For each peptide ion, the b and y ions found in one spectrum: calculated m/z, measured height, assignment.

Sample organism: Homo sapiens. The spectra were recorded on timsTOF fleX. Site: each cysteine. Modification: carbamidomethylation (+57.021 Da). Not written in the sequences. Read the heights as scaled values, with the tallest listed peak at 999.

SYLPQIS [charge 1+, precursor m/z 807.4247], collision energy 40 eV
251.103 <243> [b2]
364.187 <197> [b3]
444.245 <999> [y4]
557.329 <208> [y5]
589.298 <166> [b5]
702.382 <285> [b6]
720.393 <188> [y6]

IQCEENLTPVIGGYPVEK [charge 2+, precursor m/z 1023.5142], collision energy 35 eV
472.277 <318> [y4]
531.223 <663> [b4]
635.340 <645> [y5]
749.383 <318> [y7]
862.467 <292> [y8]
887.393 <690> [b7]
988.440 <398> [b8]
1058.588 <424> [y10]
1159.636 <80> [y11]
1184.562 <292> [b10]
1297.646 <203> [b11]
1386.763 <999> [y13]
1574.752 <327> [b14]

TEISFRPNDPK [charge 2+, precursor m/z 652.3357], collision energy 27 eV
231.098 <690> [b2]
244.166 <999> [y2]
873.458 <212> [y7]
960.490 <619> [y8]
1060.506 <937> [b9]
1073.574 <212> [y9]

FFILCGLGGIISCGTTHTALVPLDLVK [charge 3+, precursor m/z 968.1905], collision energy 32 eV
295.144 <199> [b2]
408.228 <999> [b3]
521.312 <416> [b4]
681.343 <49> [b5]
684.429 <159> [y6]
738.364 <93> [b6]
851.448 <252> [b7]
896.582 <217> [y8]
912.998 <331> [y17²⁺]
965.491 <270> [b9]
968.476 <305> [b18²⁺]
969.540 <402> [y18²⁺]
998.051 <292> [y19²⁺]
1026.562 <508> [y20²⁺]
1078.575 <49> [b10]
1083.104 <102> [y21²⁺]
1110.071 <40> [b21²⁺]
1111.614 <345> [y22²⁺]
1191.630 <300> [y23²⁺]
1278.692 <181> [b12]

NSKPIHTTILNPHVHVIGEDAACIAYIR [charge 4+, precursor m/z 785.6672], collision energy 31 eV
451.266 <528> [y3]
522.303 <809> [y4]
610.343 <784> [b11²⁺]
635.388 <999> [y5]
677.373 <371> [b6]
725.872 <438> [y13²⁺]
778.421 <182> [b7]
795.418 <702> [y6]
843.935 <834> [y15²⁺]
845.463 <611> [b15²⁺]
866.455 <454> [y7]
894.997 <355> [b16²⁺]
937.492 <561> [y8]
960.991 <826> [y17²⁺]
992.552 <206> [b9]
1044.571 <784> [b19²⁺]
1052.519 <438> [y9]
1074.555 <322> [y19²⁺]
1102.085 <710> [b20²⁺]
1131.097 <322> [y20²⁺]
1137.603 <528> [b21²⁺]
1173.122 <355> [b22²⁺]
1181.620 <553> [y21²⁺]
1238.583 <355> [y11]